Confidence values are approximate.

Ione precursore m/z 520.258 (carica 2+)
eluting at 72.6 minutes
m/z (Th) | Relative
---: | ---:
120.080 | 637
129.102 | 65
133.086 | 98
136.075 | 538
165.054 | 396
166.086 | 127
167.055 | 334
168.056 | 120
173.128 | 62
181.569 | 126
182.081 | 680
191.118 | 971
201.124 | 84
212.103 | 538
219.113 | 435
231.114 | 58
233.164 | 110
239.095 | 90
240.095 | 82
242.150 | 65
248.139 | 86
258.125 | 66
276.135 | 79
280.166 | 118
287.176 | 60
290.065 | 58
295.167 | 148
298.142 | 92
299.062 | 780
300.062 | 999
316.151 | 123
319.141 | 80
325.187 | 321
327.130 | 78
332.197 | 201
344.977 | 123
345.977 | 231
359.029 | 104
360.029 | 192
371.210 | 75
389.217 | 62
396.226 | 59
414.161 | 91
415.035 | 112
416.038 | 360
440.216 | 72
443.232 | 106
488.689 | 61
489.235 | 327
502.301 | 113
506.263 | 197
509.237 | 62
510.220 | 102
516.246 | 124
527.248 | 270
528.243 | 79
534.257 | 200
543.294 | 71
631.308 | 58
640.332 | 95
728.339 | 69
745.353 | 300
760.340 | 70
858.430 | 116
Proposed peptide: AFISDPNLY
Certainty: firm
PTMs: none; Elemental formula: C49H70N10O15; Calculated monoisotopic mass: 1038.5022 Da; Bonds covered: 6 of 8; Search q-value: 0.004; Protein match: Myeloid-associated differentiation marker (MYADM, Q96S97); Location: 189-197; Measured neutral mass: 1038.501 Da
Assigned peaks:
mz,ion
191.118,a2
182.081,y1
120.080,imm(F)
136.075,imm(Y)
219.113,b2
489.235,y4-NH3
325.187,int. PNL
745.353,b7
332.197,b3
534.257,b5
506.263,y4
295.167,y2
516.246,b5-H2O
316.151,int. ISD
858.430,b8
298.142,int. ISD-H2O
414.161,int. SDPN
327.130,int. DPN
440.216,int. DPNL
631.308,b6

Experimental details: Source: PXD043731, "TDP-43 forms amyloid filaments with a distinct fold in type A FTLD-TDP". This sample is of Homo sapiens origin. Digestion: chymotrypsin. Fragmentation by HCD; spectra measured on Orbitrap Eclipse.